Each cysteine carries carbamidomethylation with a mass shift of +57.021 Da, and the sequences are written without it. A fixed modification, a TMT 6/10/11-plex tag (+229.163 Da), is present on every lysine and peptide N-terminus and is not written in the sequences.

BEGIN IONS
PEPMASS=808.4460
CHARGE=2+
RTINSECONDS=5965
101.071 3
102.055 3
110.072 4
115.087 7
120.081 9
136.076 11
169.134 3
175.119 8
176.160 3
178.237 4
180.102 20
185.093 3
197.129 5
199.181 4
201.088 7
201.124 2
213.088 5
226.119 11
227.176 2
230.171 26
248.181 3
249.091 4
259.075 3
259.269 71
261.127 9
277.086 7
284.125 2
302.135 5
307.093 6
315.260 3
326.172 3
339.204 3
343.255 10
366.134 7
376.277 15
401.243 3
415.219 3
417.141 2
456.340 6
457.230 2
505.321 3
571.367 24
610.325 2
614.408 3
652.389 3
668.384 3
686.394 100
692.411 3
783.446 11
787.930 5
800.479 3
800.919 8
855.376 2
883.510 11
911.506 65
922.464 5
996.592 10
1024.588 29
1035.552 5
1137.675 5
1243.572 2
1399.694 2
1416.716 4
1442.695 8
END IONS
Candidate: LLN(+0.98)DPQLILM(+15.99)EA (very strong, 99%)
PTMs: deamidation on N3 and oxidation on M10; Chemical formula: C69[13C]4H123N14[15N]O23S; Calculated mass: 1614.8742 Da; Explained intensity: 61%; From protein: Dihydrolipoyllysine-residue acetyltransferase component of pyruvate dehydrogenase complex (pdhC, P21883); Position in protein: 431-442; Residues the ladder does not order: M10-A12
Fragment matches: 686.394 b4 | 911.506 b6 | 1024.588 b7 | 230.171 cleaved tag | 571.367 b3 | 783.446 b5 | 883.510 a6 | 226.119 int(PQ) | 343.255 b1 | 996.592 a7 | 261.127 int(LM(+15.99)) | 277.086 int(M(+15.99)E) | 201.088 y2-18 | 366.134 y3 | 456.340 b2 | 1137.675 b8 | 302.135 y3-64 | 213.088 int(DP) | 199.181 int(LI-28) | 249.091 int(M(+15.99)E-28) | 259.075 int(M(+15.99)E-18) | 185.093 int(DP-28) | 315.260 a1 | 339.204 int(PQL) | 415.219 y4-64 | 102.055 Imm-E | 668.384 b4-18 | 101.071 Imm-Q | 227.176 int(LI)

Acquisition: This one is from Bacillus subtilis PY79. Sample conditions: strain: PY79; material: mature spores; extract: high pH reversed-phase peptide fraction; fraction: 2. For digestion, trypsin was used. MS/MS acquired on Orbitrap Fusion.